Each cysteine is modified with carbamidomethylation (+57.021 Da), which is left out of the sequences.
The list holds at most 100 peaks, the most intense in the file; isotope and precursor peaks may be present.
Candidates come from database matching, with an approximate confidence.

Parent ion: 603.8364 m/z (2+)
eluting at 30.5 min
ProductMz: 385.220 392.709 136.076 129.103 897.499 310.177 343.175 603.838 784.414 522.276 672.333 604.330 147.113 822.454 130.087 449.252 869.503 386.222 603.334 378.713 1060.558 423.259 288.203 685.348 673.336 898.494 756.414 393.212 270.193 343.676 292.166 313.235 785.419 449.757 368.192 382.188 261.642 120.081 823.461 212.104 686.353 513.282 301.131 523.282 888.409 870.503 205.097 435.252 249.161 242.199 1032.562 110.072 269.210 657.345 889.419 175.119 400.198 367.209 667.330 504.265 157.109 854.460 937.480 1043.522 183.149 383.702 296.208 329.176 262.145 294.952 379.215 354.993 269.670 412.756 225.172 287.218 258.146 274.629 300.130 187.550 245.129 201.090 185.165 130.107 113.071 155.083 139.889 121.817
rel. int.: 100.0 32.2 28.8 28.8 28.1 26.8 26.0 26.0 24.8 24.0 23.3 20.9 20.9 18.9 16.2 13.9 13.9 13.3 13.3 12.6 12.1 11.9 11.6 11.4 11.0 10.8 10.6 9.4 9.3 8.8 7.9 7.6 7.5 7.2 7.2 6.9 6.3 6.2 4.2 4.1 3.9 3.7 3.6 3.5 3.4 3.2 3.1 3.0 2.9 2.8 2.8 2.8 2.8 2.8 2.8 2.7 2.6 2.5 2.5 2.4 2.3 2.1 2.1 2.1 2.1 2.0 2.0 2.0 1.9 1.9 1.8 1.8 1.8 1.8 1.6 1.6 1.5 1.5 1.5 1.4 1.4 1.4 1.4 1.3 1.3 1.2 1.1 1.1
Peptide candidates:
* RLN(deam)HYVLYK (high)
Modifications: deamidation on N3
Explained intensity: 76%
Protein: 26S proteasome non-ATPase regulatory subunit 3 (PSMD3, O43242)
Protein's organism: Homo sapiens
Neutral mass: 1205.658 Da
Order not shown by the fragments: R1-L2
Fragment ions: [(110.072, "imm(H)"), (129.103, "y1-H2O"), (130.087, "y1-NH3"), (130.107, "y1-H2O iso1"), (136.076, "imm(Y)"), (147.113, "y1"), (242.199, "a2"), (261.642, "b4²⁺"), (262.145, "b4²⁺ iso1"), (270.193, "b2"), (292.166, "y2-H2O"), (301.131, "int HY"), (310.177, "y2"), (343.175, "b5²⁺"), (343.676, "b5²⁺ iso1"), (367.209, "b3-H2O"), (368.192, "b3-NH3"), (383.702, "b6-H2O²⁺"), (385.220, "b3"), (386.222, "b3 iso1"), (392.709, "b6²⁺"), (393.212, "b6²⁺ iso1"), (400.198, "int HYV"), (423.259, "y3"), (449.252, "b7²⁺"), (449.757, "b7²⁺ iso1"), (504.265, "b4-H2O"), (513.282, "int HYVL"), (522.276, "b4"), (523.282, "b4 iso1"), (603.838, "precursor²⁺"), (657.345, "a5"), (667.330, "b5-H2O"), (685.348, "b5"), (686.353, "b5 iso1"), (756.414, "a6"), (784.414, "b6"), (785.419, "b6 iso1"), (822.454, "y6"), (823.461, "y6 iso1"), (869.503, "a7"), (870.503, "a7 iso1"), (897.499, "b7"), (937.480, "y7"), (1032.562, "a8"), (1043.522, "b8-NH3"), (1060.558, "b8")]

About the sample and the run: The sample was taken from Homo sapiens. Protein cleavage by trypsin. Spectra were acquired by HCD fragmentation.